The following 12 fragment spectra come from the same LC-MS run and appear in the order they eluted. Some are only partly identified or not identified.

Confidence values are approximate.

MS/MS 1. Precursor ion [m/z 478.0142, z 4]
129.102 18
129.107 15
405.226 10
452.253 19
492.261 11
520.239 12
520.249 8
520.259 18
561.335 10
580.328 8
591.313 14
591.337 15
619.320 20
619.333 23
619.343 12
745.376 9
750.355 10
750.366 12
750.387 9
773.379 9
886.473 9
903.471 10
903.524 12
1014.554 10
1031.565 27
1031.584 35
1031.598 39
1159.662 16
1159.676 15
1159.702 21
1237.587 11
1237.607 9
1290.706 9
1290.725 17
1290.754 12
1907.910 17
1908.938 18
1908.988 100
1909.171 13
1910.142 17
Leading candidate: TDRFVMKKLNDRVMR (high, 99%)
Source protein: Transferrin receptor protein 1 (TFRC, P02786)
Stretches of unproven order: T1-F4, L9-D11, V13-R15
Peak labels:
129.102 18 ?
129.107 15 ?
405.226 10 y3
452.253 19 y7 2+
492.261 11 a4
520.239 12 ?
520.249 8 b4
520.259 18 ?
561.335 10 y4
580.328 8 y9 2+
591.313 14 ?
591.337 15 ?
619.320 20 b5
619.333 23 ?
619.343 12 ?
745.376 9 ?
750.355 10 b6
750.366 12 ?
750.387 9 ?
773.379 9 y6-NH3
886.473 9 y7-NH3
903.471 10 y7
903.524 12 ?
1014.554 10 y8-NH3
1031.565 27 ?
1031.584 35 y8
1031.598 39 ?
1159.662 16 ?
1159.676 15 y9
1159.702 21 ?
1237.587 11 ?
1237.607 9 ?
1290.706 9 y10
1290.725 17 ?
1290.754 12 ?
1907.910 17 ?
1908.938 18 ?
1908.988 100 ?
1909.171 13 ?
1910.142 17 ?

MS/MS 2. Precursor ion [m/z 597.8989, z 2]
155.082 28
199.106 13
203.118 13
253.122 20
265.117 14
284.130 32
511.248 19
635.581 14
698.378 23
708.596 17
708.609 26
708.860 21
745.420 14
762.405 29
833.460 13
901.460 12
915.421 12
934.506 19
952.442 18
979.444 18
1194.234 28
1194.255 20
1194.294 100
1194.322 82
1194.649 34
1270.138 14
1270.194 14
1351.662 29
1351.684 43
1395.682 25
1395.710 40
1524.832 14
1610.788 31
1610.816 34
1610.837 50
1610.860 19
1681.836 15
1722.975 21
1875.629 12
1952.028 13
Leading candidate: no peptide assigned

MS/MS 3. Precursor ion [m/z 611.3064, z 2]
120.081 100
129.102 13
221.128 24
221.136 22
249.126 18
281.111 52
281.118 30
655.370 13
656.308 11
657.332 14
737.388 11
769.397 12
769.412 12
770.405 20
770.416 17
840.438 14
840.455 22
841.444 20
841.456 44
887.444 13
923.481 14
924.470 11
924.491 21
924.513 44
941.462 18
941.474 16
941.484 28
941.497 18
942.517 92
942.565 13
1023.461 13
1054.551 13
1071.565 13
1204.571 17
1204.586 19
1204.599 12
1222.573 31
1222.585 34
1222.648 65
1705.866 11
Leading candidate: APTKEELATFD (fairly high, 90%)
Source protein: Apolipoprotein M (APOM, O95445)
Stretches of unproven order: A1-E6, F10-D11
Peak labels:
120.081 100 immonium F
129.102 13 ?
221.128 24 ?
221.136 22 ?
249.126 18 ?
281.111 52 y2
281.118 30 ?
655.370 13 ?
656.308 11 b6
657.332 14 ?
737.388 11 ?
769.397 12 ?
769.412 12 b7
770.405 20 ?
770.416 17 ?
840.438 14 b8
840.455 22 ?
841.444 20 ?
841.456 44 ?
887.444 13 ?
923.481 14 b9-H2O
924.470 11 b9-NH3
924.491 21 ?
924.513 44 ?
941.462 18 ?
941.474 16 ?
941.484 28 ?
941.497 18 b9
942.517 92 ?
942.565 13 ?
1023.461 13 ?
1054.551 13 ?
1071.565 13 b10-NH3
1204.571 17 ?
1204.586 19 ?
1204.599 12 ?
1222.573 31 ?
1222.585 34 ?
1222.648 65 ?
1705.866 11 ?

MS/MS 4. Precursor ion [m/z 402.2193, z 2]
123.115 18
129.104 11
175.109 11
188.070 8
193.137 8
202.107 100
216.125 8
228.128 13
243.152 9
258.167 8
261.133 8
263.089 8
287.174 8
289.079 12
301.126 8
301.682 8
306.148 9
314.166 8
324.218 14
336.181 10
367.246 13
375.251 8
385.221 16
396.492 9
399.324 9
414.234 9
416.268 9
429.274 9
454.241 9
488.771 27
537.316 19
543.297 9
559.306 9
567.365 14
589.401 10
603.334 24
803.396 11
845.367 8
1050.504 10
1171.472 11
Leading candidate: no confident match

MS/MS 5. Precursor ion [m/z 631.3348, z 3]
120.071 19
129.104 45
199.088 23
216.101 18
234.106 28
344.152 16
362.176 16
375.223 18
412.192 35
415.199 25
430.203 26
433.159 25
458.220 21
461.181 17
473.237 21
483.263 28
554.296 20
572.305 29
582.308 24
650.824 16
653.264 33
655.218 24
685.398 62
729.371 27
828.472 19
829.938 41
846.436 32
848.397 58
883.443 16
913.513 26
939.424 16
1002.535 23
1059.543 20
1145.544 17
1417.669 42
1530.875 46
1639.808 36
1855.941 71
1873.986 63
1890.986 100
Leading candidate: EKGDVAFVKDQTVIQNT (fairly high, 90%)
Source protein: Serotransferrin (TF, Q29443)
Stretches of unproven order: E1-D4, V5-V8, K9-I14
Peak labels:
120.071 19 y1
129.104 45 ?
199.088 23 ?
216.101 18 y2-H2O
234.106 28 y2
344.152 16 y3-H2O
362.176 16 y3
375.223 18 ?
412.192 35 b4-H2O
415.199 25 b8-NH3 2+
430.203 26 b4
433.159 25 ?
458.220 21 y4-NH3
461.181 17 ?
473.237 21 internal KDQT
483.263 28 ?
554.296 20 ?
572.305 29 ?
582.308 24 b6-H2O
650.824 16 b12-H2O 2+
653.264 33 ?
655.218 24 ?
685.398 62 ?
729.371 27 b7-H2O
828.472 19 ?
829.938 41 b15 2+
846.436 32 b8
848.397 58 ?
883.443 16 ?
913.513 26 ?
939.424 16 ?
1002.535 23 ?
1059.543 20 ?
1145.544 17 ?
1417.669 42 ?
1530.875 46 b14
1639.808 36 ?
1855.941 71 ?
1873.986 63 ?
1890.986 100 ?

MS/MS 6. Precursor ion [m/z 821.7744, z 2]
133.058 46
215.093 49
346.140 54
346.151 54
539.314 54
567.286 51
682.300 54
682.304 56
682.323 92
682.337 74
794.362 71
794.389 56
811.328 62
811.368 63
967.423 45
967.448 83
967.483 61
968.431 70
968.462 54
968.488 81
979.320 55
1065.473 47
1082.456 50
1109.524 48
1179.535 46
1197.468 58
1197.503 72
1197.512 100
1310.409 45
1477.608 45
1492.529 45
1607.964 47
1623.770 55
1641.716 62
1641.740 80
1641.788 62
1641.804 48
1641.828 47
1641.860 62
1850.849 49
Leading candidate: unknown

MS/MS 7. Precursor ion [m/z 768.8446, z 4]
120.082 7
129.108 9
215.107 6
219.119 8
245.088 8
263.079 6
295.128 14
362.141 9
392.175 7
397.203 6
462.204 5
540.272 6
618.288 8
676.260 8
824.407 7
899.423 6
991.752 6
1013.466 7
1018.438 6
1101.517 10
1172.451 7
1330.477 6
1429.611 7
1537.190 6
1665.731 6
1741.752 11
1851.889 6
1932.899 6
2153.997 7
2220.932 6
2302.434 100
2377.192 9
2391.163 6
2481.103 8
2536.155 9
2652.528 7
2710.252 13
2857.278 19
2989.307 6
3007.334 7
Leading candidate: no peptide assigned

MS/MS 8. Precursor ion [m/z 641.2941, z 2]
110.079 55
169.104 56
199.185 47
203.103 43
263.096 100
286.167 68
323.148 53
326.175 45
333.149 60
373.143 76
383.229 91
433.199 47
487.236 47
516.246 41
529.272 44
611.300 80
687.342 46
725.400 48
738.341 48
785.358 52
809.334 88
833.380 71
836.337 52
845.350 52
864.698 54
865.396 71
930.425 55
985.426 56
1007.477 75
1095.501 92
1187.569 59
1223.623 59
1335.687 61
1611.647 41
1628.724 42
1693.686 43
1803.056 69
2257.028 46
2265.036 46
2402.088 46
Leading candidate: unidentified

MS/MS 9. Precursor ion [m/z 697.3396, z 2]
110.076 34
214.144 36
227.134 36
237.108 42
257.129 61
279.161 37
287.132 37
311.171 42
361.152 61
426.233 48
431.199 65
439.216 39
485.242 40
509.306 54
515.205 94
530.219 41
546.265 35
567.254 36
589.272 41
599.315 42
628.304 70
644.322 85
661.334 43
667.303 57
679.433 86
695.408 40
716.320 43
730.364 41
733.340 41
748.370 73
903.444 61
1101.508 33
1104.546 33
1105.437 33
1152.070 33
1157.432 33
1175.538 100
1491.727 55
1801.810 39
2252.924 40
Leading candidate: AANAYGISDPSQIS (fairly high, 85%); something unlisted (very low, 15%)
Source protein: Roundabout homolog 1 (ROBO1, Q9Y6N7)
Stretches of unproven order: A1-N3, A4-Y5, G6-I7, D9-Q12, I13-S14
Peak labels:
110.076 34 ?
214.144 36 ?
227.134 36 ?
237.108 42 ?
257.129 61 b3
279.161 37 ?
287.132 37 ?
311.171 42 ?
361.152 61 ?
426.233 48 internal PSQI
431.199 65 ?
439.216 39 ?
485.242 40 ?
509.306 54 ?
515.205 94 ?
530.219 41 ?
546.265 35 ?
567.254 36 ?
589.272 41 ?
599.315 42 ?
628.304 70 y6-H2O
644.322 85 ?
661.334 43 b7
667.303 57 ?
679.433 86 ?
695.408 40 ?
716.320 43 y7-NH3
730.364 41 b8-H2O
733.340 41 y7
748.370 73 b8
903.444 61 y9
1101.508 33 ?
1104.546 33 ?
1105.437 33 ?
1152.070 33 ?
1157.432 33 ?
1175.538 100 b12
1491.727 55 ?
1801.810 39 ?
2252.924 40 ?

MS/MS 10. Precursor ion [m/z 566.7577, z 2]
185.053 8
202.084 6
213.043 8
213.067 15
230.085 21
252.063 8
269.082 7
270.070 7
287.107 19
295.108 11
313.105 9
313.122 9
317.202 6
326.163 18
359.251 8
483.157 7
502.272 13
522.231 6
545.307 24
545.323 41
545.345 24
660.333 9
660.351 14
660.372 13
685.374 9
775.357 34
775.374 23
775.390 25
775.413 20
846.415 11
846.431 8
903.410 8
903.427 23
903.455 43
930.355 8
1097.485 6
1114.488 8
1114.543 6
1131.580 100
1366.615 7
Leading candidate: DNGADDWRIA (high, 99%)
Stretches of unproven order: D1-N2
Peak labels:
185.053 8 ?
202.084 6 a2
213.043 8 b2-NH3
213.067 15 ?
230.085 21 b2
252.063 8 ?
269.082 7 b3-H2O
270.070 7 b3-NH3
287.107 19 b3
295.108 11 ?
313.105 9 ?
313.122 9 ?
317.202 6 ?
326.163 18 ?
359.251 8 y3
483.157 7 ?
502.272 13 ?
522.231 6 b9 2+
545.307 24 ?
545.323 41 y4
545.345 24 ?
660.333 9 ?
660.351 14 y5
660.372 13 ?
685.374 9 ?
775.357 34 ?
775.374 23 y6
775.390 25 ?
775.413 20 ?
846.415 11 y7
846.431 8 ?
903.410 8 ?
903.427 23 y8
903.455 43 ?
930.355 8 b8
1097.485 6 ?
1114.488 8 ?
1114.543 6 ?
1131.580 100 ?
1366.615 7 ?

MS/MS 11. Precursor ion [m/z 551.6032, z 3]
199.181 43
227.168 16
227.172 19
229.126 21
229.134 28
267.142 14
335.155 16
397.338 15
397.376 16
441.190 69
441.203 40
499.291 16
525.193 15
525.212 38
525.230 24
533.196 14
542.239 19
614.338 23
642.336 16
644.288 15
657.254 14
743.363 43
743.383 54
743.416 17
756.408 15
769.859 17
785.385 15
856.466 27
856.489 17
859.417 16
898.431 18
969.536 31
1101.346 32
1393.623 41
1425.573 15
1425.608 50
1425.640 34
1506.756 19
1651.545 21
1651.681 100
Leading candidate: not identified

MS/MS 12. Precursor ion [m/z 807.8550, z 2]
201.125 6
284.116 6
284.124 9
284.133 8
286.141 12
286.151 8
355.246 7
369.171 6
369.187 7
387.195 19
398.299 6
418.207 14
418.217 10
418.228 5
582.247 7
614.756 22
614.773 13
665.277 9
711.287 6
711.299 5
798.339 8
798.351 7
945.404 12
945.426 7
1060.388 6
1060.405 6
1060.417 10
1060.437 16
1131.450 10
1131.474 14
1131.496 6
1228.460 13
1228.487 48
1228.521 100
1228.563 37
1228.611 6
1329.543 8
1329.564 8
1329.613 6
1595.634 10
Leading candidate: not identified

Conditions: This one is from Homo sapiens. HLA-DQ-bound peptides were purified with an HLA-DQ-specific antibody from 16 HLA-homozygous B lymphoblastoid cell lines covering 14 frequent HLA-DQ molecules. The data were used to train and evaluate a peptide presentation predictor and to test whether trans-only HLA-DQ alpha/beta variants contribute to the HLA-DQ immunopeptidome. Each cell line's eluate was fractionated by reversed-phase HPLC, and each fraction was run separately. Sample details: run type: fraction series; strain: IHW09063; material: HLA-homozygous B lymphoblastoid cells; medium: RPMI with 15% fetal bovine serum and sodium pyruvate; extract: HLA-DQ-bound peptides (SPVL3 antibody affinity eluate); fraction: RP-HPLC fraction 19. The workflow contained no protease digestion step. MS instrument: TripleTOF 5600.